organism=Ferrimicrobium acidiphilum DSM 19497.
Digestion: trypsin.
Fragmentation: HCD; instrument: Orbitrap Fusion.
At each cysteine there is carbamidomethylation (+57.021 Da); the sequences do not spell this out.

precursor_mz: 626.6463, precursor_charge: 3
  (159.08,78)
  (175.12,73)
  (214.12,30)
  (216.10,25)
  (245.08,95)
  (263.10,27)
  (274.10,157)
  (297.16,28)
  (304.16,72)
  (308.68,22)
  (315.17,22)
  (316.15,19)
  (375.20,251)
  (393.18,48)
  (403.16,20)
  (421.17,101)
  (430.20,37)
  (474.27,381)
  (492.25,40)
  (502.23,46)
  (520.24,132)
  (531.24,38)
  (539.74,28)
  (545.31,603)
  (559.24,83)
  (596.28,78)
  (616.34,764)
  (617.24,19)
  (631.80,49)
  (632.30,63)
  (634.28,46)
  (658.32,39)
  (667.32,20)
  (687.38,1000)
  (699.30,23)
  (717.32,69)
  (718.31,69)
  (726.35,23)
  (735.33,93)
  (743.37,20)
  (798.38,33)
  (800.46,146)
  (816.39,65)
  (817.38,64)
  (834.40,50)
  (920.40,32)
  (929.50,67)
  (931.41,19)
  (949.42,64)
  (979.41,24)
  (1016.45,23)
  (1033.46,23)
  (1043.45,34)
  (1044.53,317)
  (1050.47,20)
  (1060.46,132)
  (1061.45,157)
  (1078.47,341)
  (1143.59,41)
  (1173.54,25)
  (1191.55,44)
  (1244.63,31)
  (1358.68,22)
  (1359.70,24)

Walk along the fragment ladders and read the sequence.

The precursor has m/z 626.6463 and charge 3+, which gives a neutral mass of 1876.917 Da.

The y ions, taken from the C-terminus, build up from water plus a proton (19.018):
y1 175.12: +156.10 = R
y2 304.16: +129.04 = E
y3 375.20: +71.04 = A
y4 474.27: +99.07 = V
y5 545.31: +71.04 = A
y6 616.34: +71.03 = A
y7 687.38: +71.04 = A
y8 800.46: +113.08 = L/I
y9 929.50: +129.04 = E
y10 1044.53: +115.03 = maybe D
y11 1143.59: +99.06 = V
y13 1358.68: +215.09 = perhaps N + T, or Q + S (order unknown)
MH+ minus the last y ion: 519.24 = an open gap

We read the b series from the N-terminus, starting from a proton (1.007):
b2 159.08: +158.07 = perhaps A + S, or G + T (order unknown)
b3 274.10: +115.02 = D
b4 421.17: +147.07 = F
b5 520.24: +99.07 = V
b6 634.28: +114.04 = N
b7 735.33: +101.05 = T
b8 834.40: +99.07 = V
b9 949.42: +115.02 = maybe D
b10 1078.47: +129.05 = E
b11 1191.55: +113.08 = L/I

From these steps alone: <158.07>DFVNTV<115.02>ELAAAVAER. Any L could be I.

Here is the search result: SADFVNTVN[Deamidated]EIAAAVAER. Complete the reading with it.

Gap 158.07 -> SA (158.069)
Gap 115.02 -> N[Deamidated] (115.027)
Its calculated mass is 1876.917 Da, and the precursor gives 1876.917.

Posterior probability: 0.99
Fragment matches: {"b2": 159.08, "y1": 175.12, "int. VN": 214.12, "int. NT": 216.10, "int. N[Deamidated]E": 245.08, "int. DF": 263.10, "b3": 274.10, "int. VNT-H2O": 297.16, "y2": 304.16, "y6(2+)": 308.68, "int. VNT": 315.17, "int. TVN[Deamidated]": 316.15, "y3": 375.20, "a4": 393.18, "b4-H2O": 403.16, "b4": 421.17, "int. NTVN[Deamidated]": 430.20, "y4": 474.27, "a5": 492.25, "b5-H2O": 502.23, "b5": 520.24, "y5": 545.31, "y6": 616.34, "b6": 634.28, "y7": 687.38, "b7-H2O": 717.32, "b7-NH3": 718.31, "b7": 735.33, "y8": 800.46, "b8-H2O": 816.39, "b8-NH3": 817.38, "b8": 834.40, "y9": 929.50, "b9-H2O": 931.41, "b9": 949.42, "y10": 1044.53, "b10-H2O": 1060.46, "b10-NH3": 1061.45, "b10": 1078.47, "y11": 1143.59, "b11-H2O": 1173.54, "b11": 1191.55, "y13": 1358.68}